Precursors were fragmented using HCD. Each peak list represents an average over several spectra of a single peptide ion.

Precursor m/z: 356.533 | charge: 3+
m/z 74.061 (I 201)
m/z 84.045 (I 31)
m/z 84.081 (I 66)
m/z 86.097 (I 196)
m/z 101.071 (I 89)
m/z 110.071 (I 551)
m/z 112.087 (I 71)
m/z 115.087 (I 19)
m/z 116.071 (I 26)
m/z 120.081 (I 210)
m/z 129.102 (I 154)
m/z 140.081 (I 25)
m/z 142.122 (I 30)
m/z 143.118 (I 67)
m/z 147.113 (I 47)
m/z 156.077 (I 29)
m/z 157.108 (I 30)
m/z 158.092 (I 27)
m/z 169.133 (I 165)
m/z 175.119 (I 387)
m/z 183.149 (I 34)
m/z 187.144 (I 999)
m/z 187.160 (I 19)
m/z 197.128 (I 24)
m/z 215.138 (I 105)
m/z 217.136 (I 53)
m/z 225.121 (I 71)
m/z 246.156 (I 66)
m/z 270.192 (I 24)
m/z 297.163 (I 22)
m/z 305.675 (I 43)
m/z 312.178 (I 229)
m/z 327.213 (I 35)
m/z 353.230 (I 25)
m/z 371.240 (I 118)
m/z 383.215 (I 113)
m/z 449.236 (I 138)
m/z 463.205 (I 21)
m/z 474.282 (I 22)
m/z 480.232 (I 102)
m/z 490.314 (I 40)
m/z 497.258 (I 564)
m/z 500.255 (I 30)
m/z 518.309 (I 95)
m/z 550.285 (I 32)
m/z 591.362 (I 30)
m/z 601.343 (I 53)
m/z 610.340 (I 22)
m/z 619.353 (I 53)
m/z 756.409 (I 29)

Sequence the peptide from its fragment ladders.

The precursor m/z of 356.533 at charge 3+ translates to a neutral mass of 1066.577 Da.

From the C-terminus, the y series, with water plus one proton (19.018) as its origin:
y1 175.119: +156.101 = R
y2 312.178: +137.059 = H
y3 449.236: +137.058 = H
y4 550.285: +101.049 = T
The gap from the last y ion to the whole peptide (MH+) is 517.30, which corresponds to residues not identified by this step

The b series is read from the N-terminus and starts from a proton (1.007):
b2 270.192: +269.185 = a gap that may be L/I + R (this step gives no order)
b3 371.240: +101.048 = T
b4 518.309: +147.069 = F
b5 619.353: +101.044 = T
b6 756.409: +137.056 = H
Going from the last b ion to the whole peptide (MH+ minus water): 293.16 = a gap that may be H + R (this step gives no order)

Result: [269.185]TFTHHR, incomplete where a mass is shown.

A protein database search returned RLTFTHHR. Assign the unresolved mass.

269.185 = RL (calculated 269.185)
The whole peptide comes to 1066.578 Da, against 1066.577 measured.

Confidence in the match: high, 99%
Peak annotations:
175.119  y1
312.178  y2
449.236  y3
225.121  y3(2+)
550.285  y4
270.192  b2
371.240  b3
518.309  b4
619.353  b5
756.409  b6
157.108  y1-H2O
158.092  y1-NH3
353.230  b3-H2O
601.343  b5-H2O
490.314  a4
591.362  a5
74.061  immonium T
86.097  immonium L/I
110.071  immonium H
112.087  immonium R-NH3
120.081  immonium F